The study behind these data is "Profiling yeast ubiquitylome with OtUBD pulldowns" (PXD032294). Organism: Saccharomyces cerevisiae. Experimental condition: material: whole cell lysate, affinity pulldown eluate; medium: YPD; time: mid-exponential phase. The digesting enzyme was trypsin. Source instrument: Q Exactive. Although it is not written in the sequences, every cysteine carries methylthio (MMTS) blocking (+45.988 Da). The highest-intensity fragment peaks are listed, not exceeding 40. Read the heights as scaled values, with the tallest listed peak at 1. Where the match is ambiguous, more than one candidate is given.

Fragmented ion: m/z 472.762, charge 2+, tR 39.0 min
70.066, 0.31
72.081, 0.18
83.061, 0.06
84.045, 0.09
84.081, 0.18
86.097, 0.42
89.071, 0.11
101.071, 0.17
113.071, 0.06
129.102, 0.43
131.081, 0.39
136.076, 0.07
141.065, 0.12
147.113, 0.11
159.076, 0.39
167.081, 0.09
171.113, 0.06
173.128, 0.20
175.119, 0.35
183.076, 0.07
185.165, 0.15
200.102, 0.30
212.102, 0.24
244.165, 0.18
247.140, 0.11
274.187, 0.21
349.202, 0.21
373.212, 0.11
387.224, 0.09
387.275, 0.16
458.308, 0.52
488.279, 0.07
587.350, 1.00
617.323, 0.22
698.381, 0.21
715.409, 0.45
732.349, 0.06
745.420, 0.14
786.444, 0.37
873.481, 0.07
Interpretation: ASAQEAIVR
ID confidence: almost certain
Formula: C39H69N13O14
Theoretical neutral mass: 943.5087 Da
Bonds covered: 8 of 8
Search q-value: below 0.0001
From protein: Adenylosuccinate lyase (ADE13, Q05911)
Protein positions: 74-82
Neutral mass: 943.509 Da
Ions assigned: 72.08 = Imm-V, 84.05 = Imm-E-H2O, 86.10 = Imm-L/I, 101.07 = Imm-Q, 131.08 = a2, 141.07 = b2-H2O, 159.08 = b2, 175.12 = y1, 200.10 = AQ internal, 212.10 = b3-H2O, 274.19 = y2, 349.20 = y6-H2O^2, 387.28 = y3, 458.31 = y4, 587.35 = y5, 698.38 = y6-NH3, 715.41 = y6, 786.44 = y7, 873.48 = y8